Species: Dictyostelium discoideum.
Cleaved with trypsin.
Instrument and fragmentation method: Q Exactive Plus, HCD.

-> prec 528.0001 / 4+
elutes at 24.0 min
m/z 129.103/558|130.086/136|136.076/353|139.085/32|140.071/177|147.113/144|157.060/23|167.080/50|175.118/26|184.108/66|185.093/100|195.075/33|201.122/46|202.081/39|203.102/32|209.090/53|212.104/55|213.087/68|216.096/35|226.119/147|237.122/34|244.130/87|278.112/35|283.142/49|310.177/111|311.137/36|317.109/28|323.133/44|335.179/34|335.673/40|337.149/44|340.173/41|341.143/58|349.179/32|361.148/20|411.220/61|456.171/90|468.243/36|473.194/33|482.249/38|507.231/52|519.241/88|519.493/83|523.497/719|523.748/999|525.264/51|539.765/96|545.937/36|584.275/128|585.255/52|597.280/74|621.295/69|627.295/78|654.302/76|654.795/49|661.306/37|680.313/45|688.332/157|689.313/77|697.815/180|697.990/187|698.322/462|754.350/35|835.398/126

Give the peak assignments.
147.113 [y1+], 310.177 [y2+], 411.220 [y3+], 525.264 [y4+], 688.332 [y5+], 835.398 [y6+], 482.249 [y7++], 539.765 [y8++], 597.280 [y9++], 654.302 [y10++], 697.815 [y11++], 754.350 [y12++], 545.937 [y13+++], 584.275 [y14+++], 627.295 [y15+++], 129.103 [y1-H2O+], 130.086 [y1-NH3+], 689.313 [y11-NH3++], 212.104 [b2-H2O+], 213.087 [b2-NH3+], 341.143 [b3-H2O+], 456.171 [b4-H2O+], 585.255 [b5-NH3+], 349.179 [b6-H2O++], 507.231 [b9-H2O++], 523.497 [precursor-H2O++++], 523.748 [precursor-NH3++++], 201.122 [int(IS)], 202.081 [int(SN)], 216.096 [int(NT)], 244.130 [int(DK)], 278.112 [int(YN)], 283.142 [int(FY-CO)], 311.137 [int(FY)], 317.109 [int(SND)], 136.076 [Y immonium]

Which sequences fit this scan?
1. QTEDKISNDDKFYNTYK [99%]

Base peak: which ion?
m/z 523.748 corresponds to precursor-NH3++++, i.e. the whole peptide after loss of ammonia.

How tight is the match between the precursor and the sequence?
The calculated m/z is 527.9997, so the error is +0.7 ppm.